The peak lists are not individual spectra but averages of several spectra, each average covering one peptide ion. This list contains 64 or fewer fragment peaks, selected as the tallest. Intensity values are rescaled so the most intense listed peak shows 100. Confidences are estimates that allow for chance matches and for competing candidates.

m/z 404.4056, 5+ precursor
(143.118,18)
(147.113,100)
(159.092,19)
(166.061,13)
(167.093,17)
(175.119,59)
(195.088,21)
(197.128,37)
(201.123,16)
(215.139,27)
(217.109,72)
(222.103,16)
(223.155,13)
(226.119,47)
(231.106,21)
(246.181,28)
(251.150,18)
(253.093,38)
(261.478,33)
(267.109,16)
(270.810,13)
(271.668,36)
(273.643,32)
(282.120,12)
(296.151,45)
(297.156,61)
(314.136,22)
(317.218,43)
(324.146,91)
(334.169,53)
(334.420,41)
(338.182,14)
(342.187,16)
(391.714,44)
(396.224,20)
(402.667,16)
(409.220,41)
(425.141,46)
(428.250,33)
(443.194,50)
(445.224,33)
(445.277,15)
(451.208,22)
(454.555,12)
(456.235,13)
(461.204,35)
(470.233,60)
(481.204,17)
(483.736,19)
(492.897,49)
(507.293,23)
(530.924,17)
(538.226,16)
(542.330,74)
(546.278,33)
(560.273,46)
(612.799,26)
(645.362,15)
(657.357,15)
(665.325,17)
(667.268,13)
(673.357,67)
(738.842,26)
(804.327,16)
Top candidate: HWHVIHEIDGHDPQAVK (99%)
Mods: none
Calculated monoisotopic mass: 2016.9918 Da
Matched intensity: 61%
Cleavages seen: 14 of 16
Organism: Escherichia coli
Peak labels:
y1: 147.113
b2: 324.146
y5: 542.330
b5: 673.357
internal-PQA: 297.156
b7++: 470.233
b3-H2O: 443.194
b12+++: 492.897
internal-PQ: 226.119
b4: 560.273
internal-DGHD: 425.141
a2: 296.151
y3: 317.218
internal-HD: 253.093
y5++: 271.668
b3: 461.204
y4-NH3: 428.250
y2: 246.181
b12++: 738.842
b10++: 612.799
b3++: 231.106
internal-GH: 195.088
internal-PQAV: 396.224
y9++: 483.736
immonium W: 159.092
internal-IH: 251.150
internal-GH-CO: 167.093
internal-HE: 267.109
b3-H2O++: 222.103
y4: 445.277
a5: 645.362
y6: 657.357
internal-IH-CO: 223.155
b6+++: 270.810
b11+++: 454.555

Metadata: The sample under study is from Escherichia coli. Fragmentation used: HCD.